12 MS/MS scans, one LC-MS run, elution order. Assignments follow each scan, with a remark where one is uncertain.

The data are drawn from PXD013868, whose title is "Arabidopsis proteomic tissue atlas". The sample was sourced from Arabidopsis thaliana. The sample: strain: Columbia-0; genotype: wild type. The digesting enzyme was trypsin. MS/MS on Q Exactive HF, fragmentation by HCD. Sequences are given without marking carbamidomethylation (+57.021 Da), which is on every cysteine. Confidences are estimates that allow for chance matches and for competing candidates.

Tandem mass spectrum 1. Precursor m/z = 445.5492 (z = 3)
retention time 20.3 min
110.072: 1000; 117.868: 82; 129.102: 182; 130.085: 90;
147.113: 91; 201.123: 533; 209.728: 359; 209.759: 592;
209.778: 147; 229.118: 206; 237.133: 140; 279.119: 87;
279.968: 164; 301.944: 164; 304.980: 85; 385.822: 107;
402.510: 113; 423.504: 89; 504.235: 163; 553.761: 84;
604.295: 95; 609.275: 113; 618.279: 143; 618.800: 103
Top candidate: VEVHEHDVNEK
Confidence: 0.95
Peaks accounted for: 110.072 Imm-H, 201.123 a_2+, 229.118 b_2+, 129.102 y_1-H2O+, 504.235 y_8++, 618.279 y_10++, 237.133 int. VH, 609.275 y_10-H2O++, 604.295 y_5+, 147.113 y_1+, 130.085 y_1-NH3+, 553.761 y_9++

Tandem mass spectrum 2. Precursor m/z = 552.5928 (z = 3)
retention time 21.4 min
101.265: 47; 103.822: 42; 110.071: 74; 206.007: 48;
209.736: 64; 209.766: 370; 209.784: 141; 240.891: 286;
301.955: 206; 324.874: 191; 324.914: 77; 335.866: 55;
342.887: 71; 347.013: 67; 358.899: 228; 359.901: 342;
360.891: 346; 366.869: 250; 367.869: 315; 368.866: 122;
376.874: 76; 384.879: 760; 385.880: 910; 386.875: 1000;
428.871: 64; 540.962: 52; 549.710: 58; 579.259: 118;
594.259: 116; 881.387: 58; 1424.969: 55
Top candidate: HQEAQVNNGVSTEDK
Confidence: 0.60
Peaks accounted for: 579.259 y_5+, 594.259 b_5+, 110.071 Imm-H

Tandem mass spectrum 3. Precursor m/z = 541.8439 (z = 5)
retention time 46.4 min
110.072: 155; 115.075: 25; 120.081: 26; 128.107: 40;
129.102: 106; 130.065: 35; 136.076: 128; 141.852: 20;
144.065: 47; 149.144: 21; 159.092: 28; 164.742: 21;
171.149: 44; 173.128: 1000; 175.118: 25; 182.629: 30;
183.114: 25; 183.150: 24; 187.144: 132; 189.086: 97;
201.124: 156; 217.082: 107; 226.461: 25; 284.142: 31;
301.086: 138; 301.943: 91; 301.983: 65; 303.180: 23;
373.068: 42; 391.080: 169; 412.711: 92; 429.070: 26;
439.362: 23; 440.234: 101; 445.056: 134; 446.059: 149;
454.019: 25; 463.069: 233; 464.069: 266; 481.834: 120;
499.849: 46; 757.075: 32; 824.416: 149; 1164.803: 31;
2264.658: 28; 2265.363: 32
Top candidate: SIDTMEAHHHNYNETTPWTHQR
Confidence: 0.60
Peaks accounted for: 173.128 a_2+, 201.124 b_2+, 110.072 Imm-H, 824.416 y_6+, 136.076 Imm-Y, 217.082 int. DT, 440.234 y_3+, 189.086 int. DT-CO, 412.711 y_6++, 284.142 int. PW, 159.092 Imm-W, 183.114 b_2-H2O+, 175.118 y_1+, 303.180 y_2+

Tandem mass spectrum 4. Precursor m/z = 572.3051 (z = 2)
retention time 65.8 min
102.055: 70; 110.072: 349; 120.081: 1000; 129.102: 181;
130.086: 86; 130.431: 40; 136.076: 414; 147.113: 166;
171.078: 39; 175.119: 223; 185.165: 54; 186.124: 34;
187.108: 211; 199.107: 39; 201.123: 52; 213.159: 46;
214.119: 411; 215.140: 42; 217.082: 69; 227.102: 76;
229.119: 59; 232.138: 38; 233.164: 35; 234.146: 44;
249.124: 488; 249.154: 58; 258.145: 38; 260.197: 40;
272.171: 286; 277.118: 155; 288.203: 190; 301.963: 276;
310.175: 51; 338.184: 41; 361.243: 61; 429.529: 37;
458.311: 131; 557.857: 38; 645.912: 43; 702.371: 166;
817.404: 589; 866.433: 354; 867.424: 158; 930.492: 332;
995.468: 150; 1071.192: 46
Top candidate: GGVIDEDALVR
Confidence: 0.85
Peaks accounted for: 817.404 y_7+, 214.119 b_3+, 930.492 y_8+, 175.119 y_1+, 702.371 y_6+, 458.311 y_4+, 102.055 Imm-E, 186.124 a_3+

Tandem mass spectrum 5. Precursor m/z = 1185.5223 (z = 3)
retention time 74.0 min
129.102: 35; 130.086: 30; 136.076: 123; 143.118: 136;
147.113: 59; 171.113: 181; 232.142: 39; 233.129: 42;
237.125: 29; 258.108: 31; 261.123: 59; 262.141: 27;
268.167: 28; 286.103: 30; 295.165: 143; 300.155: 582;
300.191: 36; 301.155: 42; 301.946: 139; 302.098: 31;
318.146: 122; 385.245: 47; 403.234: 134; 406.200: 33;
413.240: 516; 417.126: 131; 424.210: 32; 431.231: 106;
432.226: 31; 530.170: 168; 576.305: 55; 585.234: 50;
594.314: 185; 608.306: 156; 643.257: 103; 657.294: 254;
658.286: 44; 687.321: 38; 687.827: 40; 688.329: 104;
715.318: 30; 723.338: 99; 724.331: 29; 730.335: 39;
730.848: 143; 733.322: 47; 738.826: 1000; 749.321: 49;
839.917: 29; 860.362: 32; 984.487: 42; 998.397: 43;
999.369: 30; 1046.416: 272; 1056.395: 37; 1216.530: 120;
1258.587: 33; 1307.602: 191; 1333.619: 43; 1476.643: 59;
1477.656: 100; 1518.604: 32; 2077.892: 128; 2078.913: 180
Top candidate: no confident match

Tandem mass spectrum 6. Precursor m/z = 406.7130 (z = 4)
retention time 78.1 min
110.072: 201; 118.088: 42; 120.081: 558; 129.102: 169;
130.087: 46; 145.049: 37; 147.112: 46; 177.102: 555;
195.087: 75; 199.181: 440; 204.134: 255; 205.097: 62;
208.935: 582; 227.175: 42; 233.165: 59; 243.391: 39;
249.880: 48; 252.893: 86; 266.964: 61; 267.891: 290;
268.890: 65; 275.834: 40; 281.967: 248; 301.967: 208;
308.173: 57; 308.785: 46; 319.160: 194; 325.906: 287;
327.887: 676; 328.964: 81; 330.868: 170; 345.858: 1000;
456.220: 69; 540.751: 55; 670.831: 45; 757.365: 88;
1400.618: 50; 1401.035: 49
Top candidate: none found

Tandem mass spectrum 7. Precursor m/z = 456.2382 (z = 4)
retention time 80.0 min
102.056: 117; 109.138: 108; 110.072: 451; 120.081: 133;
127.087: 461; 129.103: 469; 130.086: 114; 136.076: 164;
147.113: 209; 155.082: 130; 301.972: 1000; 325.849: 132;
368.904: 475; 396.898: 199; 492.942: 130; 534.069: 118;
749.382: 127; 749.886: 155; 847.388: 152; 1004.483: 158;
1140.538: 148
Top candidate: no reliable match

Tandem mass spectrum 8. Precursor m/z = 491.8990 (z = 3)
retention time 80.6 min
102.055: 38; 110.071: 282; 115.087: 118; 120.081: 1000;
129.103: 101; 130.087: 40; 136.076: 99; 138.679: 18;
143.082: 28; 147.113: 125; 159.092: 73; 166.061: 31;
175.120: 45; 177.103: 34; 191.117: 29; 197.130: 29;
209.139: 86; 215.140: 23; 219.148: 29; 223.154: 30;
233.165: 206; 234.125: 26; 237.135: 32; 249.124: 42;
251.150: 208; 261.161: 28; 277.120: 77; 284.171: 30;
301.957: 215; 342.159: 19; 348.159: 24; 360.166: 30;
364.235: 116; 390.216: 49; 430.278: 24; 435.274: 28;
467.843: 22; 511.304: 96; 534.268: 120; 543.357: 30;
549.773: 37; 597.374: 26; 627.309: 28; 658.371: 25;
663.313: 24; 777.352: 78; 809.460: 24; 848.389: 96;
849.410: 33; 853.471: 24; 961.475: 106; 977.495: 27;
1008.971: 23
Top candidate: none found
Several fragments fit a peptide of similar m/z: FLLHLAGGEGSGWK, charge 3, m/z 491.26; its peaks: 147.113 y_1+, 261.161 b_2+, 390.216 y_3+, 511.304 b_4+, 534.268 y_5+, 663.313 y_6+, 777.352 y_8+, 848.389 y_9+, 961.475 y_10+

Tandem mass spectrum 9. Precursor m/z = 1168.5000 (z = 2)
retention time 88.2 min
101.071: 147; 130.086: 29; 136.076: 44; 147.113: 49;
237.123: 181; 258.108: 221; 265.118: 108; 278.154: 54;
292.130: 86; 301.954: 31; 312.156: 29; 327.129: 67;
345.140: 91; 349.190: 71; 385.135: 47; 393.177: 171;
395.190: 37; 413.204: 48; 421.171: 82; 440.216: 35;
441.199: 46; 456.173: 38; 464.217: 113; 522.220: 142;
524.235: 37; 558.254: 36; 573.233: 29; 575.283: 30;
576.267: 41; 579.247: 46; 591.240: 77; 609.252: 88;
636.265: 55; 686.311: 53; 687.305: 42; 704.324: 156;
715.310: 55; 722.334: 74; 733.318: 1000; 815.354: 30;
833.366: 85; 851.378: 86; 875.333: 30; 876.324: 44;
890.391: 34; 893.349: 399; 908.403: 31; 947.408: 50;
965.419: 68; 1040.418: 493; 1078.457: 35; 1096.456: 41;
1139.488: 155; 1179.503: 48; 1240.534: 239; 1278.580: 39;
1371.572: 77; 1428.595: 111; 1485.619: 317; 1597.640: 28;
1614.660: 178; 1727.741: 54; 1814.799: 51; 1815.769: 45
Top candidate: TYQESLEGGMTVFCPGDDAMK
Confidence: 0.99
Peaks accounted for: 733.318 y_7+, 1040.418 y_9+, 893.349 y_8+, 1485.619 y_14+, 1240.534 y_11+, 258.108 int. QE, 237.123 a_2+, 1614.660 y_15+, 393.177 b_3+, 704.324 b_6-H2O+, 1139.488 y_10+, 101.071 Imm-Q, 522.220 b_4+, 464.217 y_4+, 1428.595 y_13+, 265.118 b_2+, 345.140 int. QES, 609.252 b_5+, 292.130 int. YQ, 851.378 b_7+, 833.366 b_7-H2O+, 421.171 int. YQE, 1371.572 y_12+, 591.240 b_5-H2O+, 722.334 b_6+, 349.190 y_3+, 965.419 b_9+, 327.129 int. QES-H2O, 715.310 y_7-H2O+, 636.265 y_6+, 1727.741 y_16+, 278.154 y_2+, 947.408 b_9-H2O+, 147.113 y_1+, 1179.503 b_11-H2O+, 385.135 int. PGDD, 579.247 y_5+, 876.324 y_8-NH3+, 136.076 Imm-Y, 1096.456 b_10+, 456.173 int. PGDDA, 1078.457 b_10-H2O+, 890.391 b_8-H2O+, 908.403 b_8+, 875.333 y_8-H2O+, 130.086 y_1-NH3+, 1597.640 y_15-NH3+

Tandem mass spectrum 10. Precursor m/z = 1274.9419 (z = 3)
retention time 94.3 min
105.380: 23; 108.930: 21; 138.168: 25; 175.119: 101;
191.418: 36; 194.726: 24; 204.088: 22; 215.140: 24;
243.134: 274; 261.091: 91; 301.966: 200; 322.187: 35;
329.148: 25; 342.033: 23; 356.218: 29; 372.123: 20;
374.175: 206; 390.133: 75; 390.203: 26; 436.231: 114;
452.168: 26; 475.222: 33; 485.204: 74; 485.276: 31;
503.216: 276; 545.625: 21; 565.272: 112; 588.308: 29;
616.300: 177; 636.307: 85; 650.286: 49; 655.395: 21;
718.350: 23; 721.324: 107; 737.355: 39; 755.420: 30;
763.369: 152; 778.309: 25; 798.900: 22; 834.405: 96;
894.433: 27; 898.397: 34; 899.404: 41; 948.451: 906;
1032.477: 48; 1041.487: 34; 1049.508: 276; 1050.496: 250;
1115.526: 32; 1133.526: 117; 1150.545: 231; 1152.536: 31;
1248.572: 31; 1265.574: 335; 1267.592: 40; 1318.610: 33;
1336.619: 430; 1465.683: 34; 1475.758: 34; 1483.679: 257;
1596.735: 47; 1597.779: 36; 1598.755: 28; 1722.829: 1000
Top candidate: unassigned

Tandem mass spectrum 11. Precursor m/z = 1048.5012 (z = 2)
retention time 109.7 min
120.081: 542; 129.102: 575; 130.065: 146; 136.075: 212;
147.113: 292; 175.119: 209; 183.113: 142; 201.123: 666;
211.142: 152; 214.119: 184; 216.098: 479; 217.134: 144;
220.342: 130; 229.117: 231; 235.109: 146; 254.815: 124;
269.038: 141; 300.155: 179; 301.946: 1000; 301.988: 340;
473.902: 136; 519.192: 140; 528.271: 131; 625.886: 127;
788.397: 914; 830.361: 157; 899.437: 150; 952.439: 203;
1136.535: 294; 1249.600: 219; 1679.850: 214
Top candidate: NTNSPFWINAYPYFAYK
Confidence: 0.85
Peaks accounted for: 788.397 y_6+, 129.102 y_1-H2O+, 120.081 Imm-F, 216.098 b_2+, 1136.535 y_9+, 147.113 y_1+, 1679.850 y_13+, 136.075 Imm-Y, 830.361 b_7-NH3+

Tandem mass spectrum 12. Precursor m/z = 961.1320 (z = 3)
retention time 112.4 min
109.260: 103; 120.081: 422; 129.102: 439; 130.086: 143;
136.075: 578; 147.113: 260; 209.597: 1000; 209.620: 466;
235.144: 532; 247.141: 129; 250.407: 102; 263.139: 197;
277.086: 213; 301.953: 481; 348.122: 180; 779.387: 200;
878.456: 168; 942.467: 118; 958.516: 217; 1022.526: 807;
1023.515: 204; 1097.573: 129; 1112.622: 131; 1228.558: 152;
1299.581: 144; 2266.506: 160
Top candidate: no reliable match